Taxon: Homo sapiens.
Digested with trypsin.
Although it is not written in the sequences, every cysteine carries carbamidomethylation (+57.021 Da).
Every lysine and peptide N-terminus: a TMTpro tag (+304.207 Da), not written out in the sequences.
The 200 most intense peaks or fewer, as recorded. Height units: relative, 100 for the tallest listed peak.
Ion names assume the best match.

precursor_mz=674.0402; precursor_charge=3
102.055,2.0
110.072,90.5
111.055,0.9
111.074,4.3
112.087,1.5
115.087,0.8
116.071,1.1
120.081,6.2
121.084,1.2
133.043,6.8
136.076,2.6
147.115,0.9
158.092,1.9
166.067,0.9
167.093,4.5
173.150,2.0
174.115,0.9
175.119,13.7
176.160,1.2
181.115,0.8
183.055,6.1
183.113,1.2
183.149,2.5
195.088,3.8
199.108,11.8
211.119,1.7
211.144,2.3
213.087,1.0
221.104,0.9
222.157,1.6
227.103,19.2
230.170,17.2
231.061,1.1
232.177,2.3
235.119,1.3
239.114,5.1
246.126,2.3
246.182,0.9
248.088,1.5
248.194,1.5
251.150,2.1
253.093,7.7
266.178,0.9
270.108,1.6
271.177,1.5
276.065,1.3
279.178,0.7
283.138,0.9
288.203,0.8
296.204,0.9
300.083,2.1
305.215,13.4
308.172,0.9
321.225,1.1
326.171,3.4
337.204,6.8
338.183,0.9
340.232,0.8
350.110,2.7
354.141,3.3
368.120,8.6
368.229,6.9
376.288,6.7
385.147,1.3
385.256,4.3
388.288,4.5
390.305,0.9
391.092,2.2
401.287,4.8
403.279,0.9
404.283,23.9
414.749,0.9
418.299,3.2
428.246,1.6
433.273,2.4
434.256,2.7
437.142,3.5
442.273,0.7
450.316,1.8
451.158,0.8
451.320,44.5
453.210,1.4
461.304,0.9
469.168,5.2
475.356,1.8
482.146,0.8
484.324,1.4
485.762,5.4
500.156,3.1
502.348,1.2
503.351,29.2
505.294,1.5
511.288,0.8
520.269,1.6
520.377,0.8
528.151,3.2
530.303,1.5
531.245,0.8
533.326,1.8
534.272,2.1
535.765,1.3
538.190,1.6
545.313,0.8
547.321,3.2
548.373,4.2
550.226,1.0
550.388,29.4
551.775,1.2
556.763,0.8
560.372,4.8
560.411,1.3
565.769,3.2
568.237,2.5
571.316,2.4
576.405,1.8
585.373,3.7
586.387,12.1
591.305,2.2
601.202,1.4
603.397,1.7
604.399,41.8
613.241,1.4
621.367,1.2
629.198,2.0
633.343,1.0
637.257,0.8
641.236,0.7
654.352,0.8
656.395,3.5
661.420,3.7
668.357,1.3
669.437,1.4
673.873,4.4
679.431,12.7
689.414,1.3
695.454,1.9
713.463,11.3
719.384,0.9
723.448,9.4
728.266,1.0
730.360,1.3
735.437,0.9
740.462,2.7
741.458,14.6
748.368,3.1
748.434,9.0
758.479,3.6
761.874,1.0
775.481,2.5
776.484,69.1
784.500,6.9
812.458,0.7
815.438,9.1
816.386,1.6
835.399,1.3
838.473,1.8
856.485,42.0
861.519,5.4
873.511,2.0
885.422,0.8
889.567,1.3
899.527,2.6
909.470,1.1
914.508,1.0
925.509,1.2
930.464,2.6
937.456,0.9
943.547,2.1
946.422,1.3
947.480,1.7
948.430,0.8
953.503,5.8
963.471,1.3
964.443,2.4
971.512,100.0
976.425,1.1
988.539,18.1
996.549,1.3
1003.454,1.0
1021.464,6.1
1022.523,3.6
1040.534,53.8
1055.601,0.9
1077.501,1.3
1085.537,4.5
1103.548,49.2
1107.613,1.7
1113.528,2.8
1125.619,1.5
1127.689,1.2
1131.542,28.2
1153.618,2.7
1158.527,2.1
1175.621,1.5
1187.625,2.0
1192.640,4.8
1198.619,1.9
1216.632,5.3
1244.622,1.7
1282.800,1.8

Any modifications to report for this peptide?
No, none.

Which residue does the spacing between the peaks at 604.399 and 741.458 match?
The spacing of 137.059 matches histidine (H), whose residue mass is 137.059.

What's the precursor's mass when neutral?
Using (m/z − 1.00728) × 3, the mass is 2019.099 Da.

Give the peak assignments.
y1 at 451.320, y2 at 550.388, y3 at 679.431, y4 at 776.484, y5 at 889.567, b1 at 404.283, b2 at 503.351, b3 at 604.399, b4 at 741.458, b5 at 856.485, b6 at 971.512, b7 at 1131.542, b8 at 1244.622, y3-H2O at 661.420, y4-H2O at 758.479, b3-H2O at 586.387, b4-H2O at 723.448, b5-H2O at 838.473, b6-H2O at 953.503, b7-H2O at 1113.528, a1 at 376.288, a2 at 475.356, a3 at 576.405, a4 at 713.463, a7 at 1103.548, a8 at 1216.632, precursor-NH3+++ at 668.357, IP-CO internal at 183.149, PE-CO internal at 199.108, TH-CO internal at 211.119, IP internal at 211.144, TH-H2O internal at 221.104, PE internal at 227.103, DD internal at 231.061, TH internal at 239.114, HD internal at 253.093, DC internal at 276.065, PEV internal at 326.171, VTH internal at 338.183, THD internal at 354.141, HDD internal at 368.120, DDC internal at 391.092, VTHD internal at 453.210, THDD internal at 469.168, HDDC internal at 528.151, imm(E) at 102.055, imm(H) at 110.072, imm(C(cam)) at 133.043, intact tag at 305.215, imm(H) 13C at 111.074

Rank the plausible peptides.
VVTHDDCIPEVK
Confidence: almost certain, 99%
Competing matches: n/a